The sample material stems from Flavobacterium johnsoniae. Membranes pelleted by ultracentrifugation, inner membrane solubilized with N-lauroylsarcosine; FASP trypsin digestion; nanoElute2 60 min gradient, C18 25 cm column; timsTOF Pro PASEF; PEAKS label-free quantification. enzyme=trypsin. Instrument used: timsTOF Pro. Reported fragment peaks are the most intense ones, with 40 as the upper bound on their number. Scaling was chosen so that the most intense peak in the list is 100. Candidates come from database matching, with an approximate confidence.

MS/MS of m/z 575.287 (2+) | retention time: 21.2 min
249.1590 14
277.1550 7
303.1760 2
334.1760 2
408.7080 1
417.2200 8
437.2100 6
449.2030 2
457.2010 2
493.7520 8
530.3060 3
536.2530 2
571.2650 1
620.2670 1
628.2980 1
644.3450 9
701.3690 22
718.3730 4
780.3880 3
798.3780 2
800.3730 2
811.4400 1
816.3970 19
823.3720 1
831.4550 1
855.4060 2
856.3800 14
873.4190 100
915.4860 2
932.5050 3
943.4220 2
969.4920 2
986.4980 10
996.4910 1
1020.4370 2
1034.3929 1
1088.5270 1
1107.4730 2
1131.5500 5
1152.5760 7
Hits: {"YLGN[Deamidated]GNLNAGR": "99%"}
Modified residues: deamidation on N4
Formula: C48H76N16O17
Bonds covered: 8 of 10
From protein: Iron complex outermembrane recepter protein (SAMN05444388_102383, A0A1M5J4K2)
Precursor neutral mass: 1148.559 Da
Order not shown by the fragments: A9-R11
Matched peaks:
  249.1590 a2
  277.1550 b2
  303.1760 y3
  334.1760 b3
  408.7080 y8^2
  417.2200 y4
  437.2100 y9^2
  449.2030 b4
  493.7520 y10^2
  530.3060 y5
  620.2670 b6
  644.3450 y6
  701.3690 y7
  816.3970 y8
  856.3800 y9-NH3
  873.4190 y9
  986.4980 y10